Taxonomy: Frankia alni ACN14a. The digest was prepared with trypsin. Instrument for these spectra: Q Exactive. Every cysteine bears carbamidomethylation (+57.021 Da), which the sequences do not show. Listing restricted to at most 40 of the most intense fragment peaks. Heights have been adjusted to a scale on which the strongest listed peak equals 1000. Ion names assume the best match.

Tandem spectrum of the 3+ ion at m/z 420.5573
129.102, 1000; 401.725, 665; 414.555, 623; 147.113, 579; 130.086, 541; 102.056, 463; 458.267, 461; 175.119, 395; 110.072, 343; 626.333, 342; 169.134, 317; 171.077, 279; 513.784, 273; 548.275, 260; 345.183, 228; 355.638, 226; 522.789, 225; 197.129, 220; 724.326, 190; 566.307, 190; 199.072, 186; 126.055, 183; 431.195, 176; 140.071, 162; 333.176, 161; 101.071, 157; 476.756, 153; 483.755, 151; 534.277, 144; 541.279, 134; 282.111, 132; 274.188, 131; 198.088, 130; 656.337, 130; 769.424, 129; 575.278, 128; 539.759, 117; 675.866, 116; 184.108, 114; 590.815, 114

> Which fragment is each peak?
129.102: y_1-H2O; 401.725: y_7^2+; 414.555: prec-H2O^3+; 147.113: y_1; 130.086: y_1-NH3; 102.056: E immonium; 458.267: y_8^2+; 513.784: y_9-H2O^2+; 548.275: b_10-H2O^2+; 345.183: y_6^2+; 522.789: y_9^2+; 566.307: y_10^2+; 199.072: b_2-NH3; 333.176: y_3; 101.071: a_1; 483.755: b_9-H2O^2+; 198.088: b_2-H2O

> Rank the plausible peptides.
QSEILRAEGEK
Confidence: 0.99

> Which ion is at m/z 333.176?
Peak at m/z 333.176, assigned y_3: the last 3 residues (GEK), charge 1+.